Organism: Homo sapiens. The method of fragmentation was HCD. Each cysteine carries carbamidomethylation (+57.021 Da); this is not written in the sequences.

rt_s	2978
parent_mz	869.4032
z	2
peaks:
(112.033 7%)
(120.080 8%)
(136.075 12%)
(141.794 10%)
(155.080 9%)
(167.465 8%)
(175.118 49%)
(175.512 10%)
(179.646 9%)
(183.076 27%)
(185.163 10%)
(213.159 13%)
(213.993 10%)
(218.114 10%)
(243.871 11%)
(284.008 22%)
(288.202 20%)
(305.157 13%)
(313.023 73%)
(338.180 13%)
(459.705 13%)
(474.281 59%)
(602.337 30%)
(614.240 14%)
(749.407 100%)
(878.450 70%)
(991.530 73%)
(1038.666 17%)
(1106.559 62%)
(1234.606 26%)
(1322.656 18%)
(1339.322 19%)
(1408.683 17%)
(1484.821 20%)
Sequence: EAESSQDLEFQWLR
Confidence: 99%
Competing matches: none
Mods: none
Formula: C76H112N20O27
Source protein: Cell surface glycoprotein MUC18 (MCAM, P43121)
Protein positions: 366-379
Protein's organism: Homo sapiens
Residues the ladder does not order: E1-E3
Annotation: 175.118 [y1], 288.202 [y2], 474.281 [y3], 602.337 [y4], 749.407 [y5], 878.450 [y6], 991.530 [y7], 1106.559 [y8], 1234.606 [y9], 1408.683 [y11], 183.076 [b2-H2O], 614.240 [b6-H2O], 120.080 [imm. F]